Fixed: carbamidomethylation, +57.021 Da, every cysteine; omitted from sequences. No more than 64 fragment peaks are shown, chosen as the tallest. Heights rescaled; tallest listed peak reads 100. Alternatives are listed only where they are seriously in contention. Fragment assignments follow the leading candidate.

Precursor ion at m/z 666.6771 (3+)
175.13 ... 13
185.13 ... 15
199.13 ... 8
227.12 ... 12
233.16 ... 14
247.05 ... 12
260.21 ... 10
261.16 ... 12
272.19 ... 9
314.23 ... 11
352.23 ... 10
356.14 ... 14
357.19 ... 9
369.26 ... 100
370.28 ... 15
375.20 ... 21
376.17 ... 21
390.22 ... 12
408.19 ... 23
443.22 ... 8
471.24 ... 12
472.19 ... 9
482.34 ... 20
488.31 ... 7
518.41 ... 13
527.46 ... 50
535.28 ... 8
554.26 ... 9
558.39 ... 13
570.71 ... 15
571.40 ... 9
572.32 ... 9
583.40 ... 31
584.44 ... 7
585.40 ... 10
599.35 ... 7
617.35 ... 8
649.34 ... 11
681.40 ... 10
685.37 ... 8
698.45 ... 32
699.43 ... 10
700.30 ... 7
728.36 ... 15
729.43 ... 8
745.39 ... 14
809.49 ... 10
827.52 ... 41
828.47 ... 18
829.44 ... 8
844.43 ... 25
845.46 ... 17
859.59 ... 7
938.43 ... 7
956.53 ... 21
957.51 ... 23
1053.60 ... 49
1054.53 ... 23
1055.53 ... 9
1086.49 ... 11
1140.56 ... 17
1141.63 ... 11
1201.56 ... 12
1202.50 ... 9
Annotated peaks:
y1 +R: 175.13
y2 +P: 272.19
y3 +P: 369.26
y3(2+): 185.13
y4 +L: 482.34
y5 +T: 583.40
y6 +D: 698.45
y7 +E: 827.52
y8 +E: 956.53
y9 +P: 1053.60
y9(2+): 527.46
y10 +S: 1140.56
y10(2+): 570.71
b2 +LF: 261.16
b3 +N: 375.20
b4 +L: 488.31
b5 +E: 617.35
b7 +AG: 745.39
y3-NH3: 352.23
y6-NH3: 681.40
y7-H2O: 809.49
y8-H2O: 938.43
y9-H2O(2+): 518.41
b5-H2O: 599.35
b7-NH3: 728.36
a2: 233.16
y3 M+1: 370.28
y5 M+1: 584.44
y6 M+1: 699.43
b7-NH3 M+1: 729.43
y7 M+1: 828.47
y9 M+1: 1054.53
y10 M+1: 1141.63
Sequences that fit:
1. LFNLEAGISPEEDTLPPR (99%)
PTMs: none | Theoretical neutral mass: 1997.0106 Da | Explained intensity: 64% | Backbone bonds with an ion: 15 of 17 | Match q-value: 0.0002 | Measured neutral mass: 1997.009 Da

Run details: An anaerobic enrichment culture dominated by Acetobacterium wieringae (with a minor Comamonas sp.) was grown on H2/bicarbonate with or without isoprene to find proteins involved in isoprene reduction to methylbutene. Label-free comparative metaproteomics of replicate cultures from both conditions was combined with metagenome-assembled genomes. Sample conditions: organism: enrichment culture (Acetobacterium wieringae and Comamonas sp.); material: cells; medium: H2/bicarbonate minimal medium; treatment: isoprene; time: 10 days. Protein cleavage by trypsin. Run on Orbitrap Fusion Lumos, fragmented with HCD. Fragment m/z values are accurate only to about 0.5.